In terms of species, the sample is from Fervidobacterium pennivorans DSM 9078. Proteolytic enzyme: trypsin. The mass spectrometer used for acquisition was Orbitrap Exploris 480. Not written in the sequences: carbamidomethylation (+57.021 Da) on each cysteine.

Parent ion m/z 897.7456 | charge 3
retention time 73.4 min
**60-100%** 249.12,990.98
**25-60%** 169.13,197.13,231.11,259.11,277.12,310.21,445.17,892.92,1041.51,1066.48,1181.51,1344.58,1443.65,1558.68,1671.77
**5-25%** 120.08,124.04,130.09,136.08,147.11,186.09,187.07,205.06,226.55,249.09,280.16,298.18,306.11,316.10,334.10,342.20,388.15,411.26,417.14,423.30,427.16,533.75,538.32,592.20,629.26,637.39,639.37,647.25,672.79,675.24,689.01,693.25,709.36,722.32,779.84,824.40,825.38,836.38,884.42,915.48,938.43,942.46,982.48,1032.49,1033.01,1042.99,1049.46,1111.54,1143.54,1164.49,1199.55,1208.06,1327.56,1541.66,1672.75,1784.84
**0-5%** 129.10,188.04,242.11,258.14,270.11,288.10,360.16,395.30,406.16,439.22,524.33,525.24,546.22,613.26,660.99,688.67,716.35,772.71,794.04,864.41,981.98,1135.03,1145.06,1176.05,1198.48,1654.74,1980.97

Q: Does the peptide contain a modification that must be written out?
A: Yes - oxidation on M5.

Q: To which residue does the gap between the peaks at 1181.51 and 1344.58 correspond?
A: Peak-to-peak difference 163.07; matches tyrosine (Y), residue mass 163.06.

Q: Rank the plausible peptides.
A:
1. EFEGM(ox)TPVLIDVYDQNDNRYEK (0.99)

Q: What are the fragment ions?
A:
ion	m/z
immonium F	120.08
y1-H2O	129.10
y1-NH3	130.09
immonium Y	136.08
y1	147.11
int(PV-CO)	169.13
int(EG)	187.07
int(PV)	197.13
int(GM(ox))	205.06
int(M(ox)T)	249.09
a2	249.12
y2-H2O	258.14
b2-H2O	259.11
b2	277.12
int(TPV-H2O)	280.16
int(GM(ox)T-H2O)	288.10
int(TPV)	298.18
int(GM(ox)T)	306.11
int(PVL)	310.21
int(LID)	342.20
b3-H2O	388.15
b3	406.16
int(TPVL)	411.26
int(PVLI)	423.30
y3	439.22
b4-H2O	445.17
y8-NH3^2	525.24
y8^2	533.75
int(PVLID)	538.32
b5-CH4SO	546.22
b5-H2O	592.20
int(PVLIDV)	637.39
y10^2	672.79
b6-H2O	693.25
y5	709.36
y11^2	722.32
y12^2	779.84
y6	824.40
y13^2	836.38
y14-NH3^2	884.42
y14^2	892.92
y7	938.43
y15^2	942.46
y16-H2O^2	981.98
y16-NH3^2	982.48
y16^2	990.98
y17-H2O^2	1032.49
y17-NH3^2	1033.01
y17^2	1041.51
y8-NH3	1049.46
y8	1066.48
y19-CH4SO^2	1111.54
y19-NH3^2	1135.03
y19^2	1143.54
y9-NH3	1164.49
y9	1181.51
b20-H2O^2	1199.55
y20^2	1208.06
y10-NH3	1327.56
y10	1344.58
y11	1443.65
y12-NH3	1541.66
y12	1558.68
y13-NH3	1654.74
y13	1671.77
y14	1784.84
y16	1980.97

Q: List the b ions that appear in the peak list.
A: b2 and b3.

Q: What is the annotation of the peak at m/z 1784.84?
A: For m/z 1784.84, the assignment is y14: the last 14 residues (LIDVYDQNDNRYEK), charge 1+.